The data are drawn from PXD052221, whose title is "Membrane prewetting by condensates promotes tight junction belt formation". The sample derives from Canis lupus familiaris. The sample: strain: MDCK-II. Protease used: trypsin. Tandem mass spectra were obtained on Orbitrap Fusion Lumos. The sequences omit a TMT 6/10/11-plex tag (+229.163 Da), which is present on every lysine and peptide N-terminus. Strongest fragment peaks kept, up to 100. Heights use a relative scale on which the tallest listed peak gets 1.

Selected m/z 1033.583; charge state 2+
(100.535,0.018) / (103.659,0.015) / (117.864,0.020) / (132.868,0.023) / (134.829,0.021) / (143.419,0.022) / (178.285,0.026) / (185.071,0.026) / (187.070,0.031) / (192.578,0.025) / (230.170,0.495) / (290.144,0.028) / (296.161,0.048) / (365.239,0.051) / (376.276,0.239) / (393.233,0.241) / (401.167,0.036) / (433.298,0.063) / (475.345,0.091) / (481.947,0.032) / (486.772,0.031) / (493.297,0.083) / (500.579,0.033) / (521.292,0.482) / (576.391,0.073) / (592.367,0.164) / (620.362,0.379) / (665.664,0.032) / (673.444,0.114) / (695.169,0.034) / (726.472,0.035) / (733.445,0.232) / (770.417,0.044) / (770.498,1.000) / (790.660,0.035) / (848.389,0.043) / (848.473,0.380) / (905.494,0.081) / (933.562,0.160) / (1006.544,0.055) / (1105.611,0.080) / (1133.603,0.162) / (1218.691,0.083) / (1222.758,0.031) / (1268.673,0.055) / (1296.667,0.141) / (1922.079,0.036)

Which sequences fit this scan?
YQVIDGEVYPPTVK
Confidence: secure, 99%

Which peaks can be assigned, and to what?
y1 (376.276), y2 (475.345), y3 (576.391), y4 (673.444), y5 (770.498), y6 (933.562), y9 (1218.691), b1 (393.233), b2 (521.292), b3 (620.362), b4 (733.445), b5 (848.473), b6 (905.494), b8 (1133.603), b9 (1296.667), a1 (365.239), a2 (493.297), a3 (592.367), a8 (1105.611), a9 (1268.673), internal-GE (187.070), internal-PPT (296.161), internal-DGEV (401.167), tag ion (230.170)

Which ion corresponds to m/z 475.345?
m/z 475.345, ion y2, the last 2 residues (VK), charge 1+.

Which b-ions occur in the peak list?
b1, b2, b3, b4, b5, b6, b8 and b9.